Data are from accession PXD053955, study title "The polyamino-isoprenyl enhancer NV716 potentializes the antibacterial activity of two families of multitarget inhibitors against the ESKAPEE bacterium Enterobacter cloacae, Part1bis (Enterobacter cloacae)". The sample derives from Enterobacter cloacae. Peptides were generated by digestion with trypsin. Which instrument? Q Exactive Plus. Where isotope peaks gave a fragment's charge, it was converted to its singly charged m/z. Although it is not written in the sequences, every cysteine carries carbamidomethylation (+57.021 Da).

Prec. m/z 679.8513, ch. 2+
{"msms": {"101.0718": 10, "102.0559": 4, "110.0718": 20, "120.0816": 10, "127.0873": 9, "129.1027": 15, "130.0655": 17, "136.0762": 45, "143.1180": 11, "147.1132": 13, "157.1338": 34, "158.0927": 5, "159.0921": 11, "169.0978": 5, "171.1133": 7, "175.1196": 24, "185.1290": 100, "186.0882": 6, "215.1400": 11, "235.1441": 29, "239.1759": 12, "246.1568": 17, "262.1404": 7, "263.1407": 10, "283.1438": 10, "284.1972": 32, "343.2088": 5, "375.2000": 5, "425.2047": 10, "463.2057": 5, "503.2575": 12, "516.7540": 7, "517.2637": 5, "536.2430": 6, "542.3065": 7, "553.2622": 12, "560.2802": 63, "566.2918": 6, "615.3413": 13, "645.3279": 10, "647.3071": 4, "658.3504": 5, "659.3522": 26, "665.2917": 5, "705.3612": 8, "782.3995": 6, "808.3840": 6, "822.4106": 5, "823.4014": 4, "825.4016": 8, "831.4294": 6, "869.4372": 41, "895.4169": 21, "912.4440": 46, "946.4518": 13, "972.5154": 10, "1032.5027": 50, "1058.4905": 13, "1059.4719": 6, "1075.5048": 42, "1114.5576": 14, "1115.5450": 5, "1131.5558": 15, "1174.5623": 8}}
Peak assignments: -
Peptide call: none found
Precursor neutral mass: 1357.688 Da